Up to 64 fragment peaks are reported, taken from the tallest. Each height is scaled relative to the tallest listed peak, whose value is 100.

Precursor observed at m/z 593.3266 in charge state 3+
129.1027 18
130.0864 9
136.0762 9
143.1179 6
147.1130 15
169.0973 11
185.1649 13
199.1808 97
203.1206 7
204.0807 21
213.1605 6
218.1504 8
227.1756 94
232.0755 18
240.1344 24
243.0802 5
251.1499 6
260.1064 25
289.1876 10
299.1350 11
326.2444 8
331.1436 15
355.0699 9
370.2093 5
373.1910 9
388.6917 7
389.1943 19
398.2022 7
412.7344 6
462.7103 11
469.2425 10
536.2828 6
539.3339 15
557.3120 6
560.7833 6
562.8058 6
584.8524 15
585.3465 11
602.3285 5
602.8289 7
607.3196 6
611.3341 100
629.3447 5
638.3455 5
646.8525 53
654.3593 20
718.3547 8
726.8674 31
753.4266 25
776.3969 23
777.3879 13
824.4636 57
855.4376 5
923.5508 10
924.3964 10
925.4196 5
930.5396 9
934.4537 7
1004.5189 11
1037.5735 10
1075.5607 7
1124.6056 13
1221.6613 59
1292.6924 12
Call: ILVC(cam)APSNVAVDHLAAK [near certain]
Modifications: carbamidomethylation on C4; Chemical formula: C78H132N22O23S; Precursor error: +1.3 ppm; Share of listed intensity explained: 79%; Cleavages seen: 14 of 16; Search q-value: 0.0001; Source protein: ATP-dependent helicase NAM7 (NAM7, P30771); Location: 455-471; Protein's organism: Saccharomyces cerevisiae; Order not fixed by the main ion series: H13-L14
Matched peaks: y1-H2O at 129.1027; y1-NH3 at 130.0864; y1 at 147.1130; internal AP at 169.0973; internal LV-CO at 185.1649; a2 at 199.1808; internal C(cam)A-CO at 204.0807; internal LV at 213.1605; y2 at 218.1504; b2 at 227.1756; internal C(cam)A at 232.0755; internal HL at 251.1499; internal VC(cam) at 260.1064; y3 at 289.1876; internal PSN at 299.1350; b3 at 326.2444; internal VC(cam)A at 331.1436; internal LVC(cam) at 373.1910; internal PSNV at 398.2022; y8^2 at 412.7344; internal PSNVA at 469.2425; y5 at 539.3339; b5 at 557.3120; y11^2 at 562.8058; y12-H2O^2 at 602.3285; y12-H2O^2 13C at 602.8289; y12^2 at 611.3341; y13^2 at 646.8525; b6 at 654.3593; y14-NH3^2 at 718.3547; y14^2 at 726.8674; y7 at 753.4266; y15^2 at 776.3969; y8 at 824.4636; b8 at 855.4376; y10 at 1037.5735; b11 at 1124.6056; y12 at 1221.6613; y13 at 1292.6924

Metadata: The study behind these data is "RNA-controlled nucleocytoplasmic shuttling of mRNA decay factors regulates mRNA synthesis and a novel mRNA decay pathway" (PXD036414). Species of origin: Saccharomyces cerevisiae. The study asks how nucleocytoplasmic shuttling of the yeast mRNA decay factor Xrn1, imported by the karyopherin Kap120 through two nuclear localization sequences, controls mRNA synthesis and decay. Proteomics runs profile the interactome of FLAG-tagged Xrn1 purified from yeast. Sample conditions: treatment: anti-FLAG pull-down (bait Xrn1-FLAG); extract: SDS-PAGE in-gel tryptic digest. The sample was digested using trypsin. Run on Q Exactive, fragmented with HCD.